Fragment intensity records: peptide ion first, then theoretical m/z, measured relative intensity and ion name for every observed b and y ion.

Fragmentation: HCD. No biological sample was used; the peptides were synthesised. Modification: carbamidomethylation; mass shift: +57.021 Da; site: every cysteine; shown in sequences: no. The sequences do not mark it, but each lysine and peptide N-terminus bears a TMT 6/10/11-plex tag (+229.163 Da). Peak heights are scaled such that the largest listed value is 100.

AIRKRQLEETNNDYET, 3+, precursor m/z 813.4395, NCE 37
120.066 : 26 = y1;
249.108 : 3 = y2;
301.207 : 5 = b1;
542.379 : 5 = b5 2+;
606.409 : 5 = b6 2+;
727.472 : 10 = b8 2+;
791.993 : 10 = b9 2+;
842.517 : 3 = b10 2+;
899.539 : 13 = b11 2+;
956.560 : 15 = b12 2+;
1014.074 : 100 = b13 2+;
1095.605 : 5 = b14 2+;
1160.126 : 3 = b15 2+

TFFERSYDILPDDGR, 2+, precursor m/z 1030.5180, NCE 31
175.119 : 9 = y1;
232.140 : 100 = y2;
331.218 : 3 = b1;
347.167 : 53 = y3;
478.286 : 2 = b2;
559.247 : 14 = y5;
625.355 : 2 = b3;
638.314 : 7 = b8 2+;
653.823 : 4 = y11 2+;
672.331 : 5 = y6;
694.856 : 2 = b9 2+;
751.398 : 5 = b10 2+;
754.397 : 6 = b4;
785.415 : 49 = y7;
857.438 : 4 = b12 2+;
865.413 : 2 = y14 2+;
900.442 : 2 = y8;
910.498 : 3 = b5;
914.951 : 6 = b13 2+;
943.462 : 3 = b14 2+;
997.530 : 2 = b6;
1063.505 : 2 = y9;
1150.537 : 3 = y10;
1275.621 : 26 = b8;
1306.639 : 1 = y11;
1388.705 : 2 = b9;
1501.789 : 2 = b10;
1713.869 : 4 = b12;
1828.896 : 3 = b13

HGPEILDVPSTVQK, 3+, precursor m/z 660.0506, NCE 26
302.205 : 1 = y3 2+;
325.677 : 3 = b4 2+;
367.229 : 1 = b1;
376.276 : 9 = y1;
382.219 : 12 = b5 2+;
424.251 : 1 = b2;
438.761 : 5 = b6 2+;
444.771 : 54 = y6 2+;
494.305 : 4 = y7 2+;
496.274 : 100 = b7 2+;
504.334 : 24 = y2;
545.808 : 22 = b8 2+;
594.335 : 4 = b9 2+;
603.403 : 7 = y3;
637.851 : 2 = b10 2+;
650.346 : 3 = b4;
688.375 : 1 = b11 2+;
704.450 : 5 = y4;
763.430 : 3 = b5;
791.482 : 5 = y5;
876.514 : 2 = b6;
888.535 : 37 = y6;
991.541 : 10 = b7;
1090.609 : 18 = b8;
1102.631 : 1 = y8